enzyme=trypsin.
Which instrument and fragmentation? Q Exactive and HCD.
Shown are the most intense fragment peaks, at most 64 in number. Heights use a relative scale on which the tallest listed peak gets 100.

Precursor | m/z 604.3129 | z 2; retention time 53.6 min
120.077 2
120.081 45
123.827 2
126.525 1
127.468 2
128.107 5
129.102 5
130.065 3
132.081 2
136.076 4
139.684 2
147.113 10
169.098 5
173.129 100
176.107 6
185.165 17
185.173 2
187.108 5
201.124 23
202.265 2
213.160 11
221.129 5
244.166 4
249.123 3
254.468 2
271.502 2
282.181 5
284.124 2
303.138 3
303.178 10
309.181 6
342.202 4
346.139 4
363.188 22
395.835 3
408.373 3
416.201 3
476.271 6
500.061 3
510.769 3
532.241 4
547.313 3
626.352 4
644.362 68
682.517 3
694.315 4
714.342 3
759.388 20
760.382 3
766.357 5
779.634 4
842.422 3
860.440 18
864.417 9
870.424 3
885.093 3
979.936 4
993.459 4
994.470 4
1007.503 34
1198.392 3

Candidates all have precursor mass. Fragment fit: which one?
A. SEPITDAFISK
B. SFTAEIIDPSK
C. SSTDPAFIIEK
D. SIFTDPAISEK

Select D (SIFTDPAISEK).

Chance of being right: 0.99
Explained peaks:
ion	m/z
imm(F)	120.081
y(1)-H2O	129.102
y(1)	147.113
int PA	169.098
a(2)	173.129
b(2)	201.124
int FT-CO	221.129
int FT	249.123
int PAI	282.181
int DPA	284.124
y(3)	363.188
y(4)	476.271
y(5)	547.313
y(6)-H2O	626.352
y(6)	644.362
b(7)-H2O	714.342
y(7)	759.388
y(8)-H2O	842.422
y(8)	860.440
y(9)	1007.503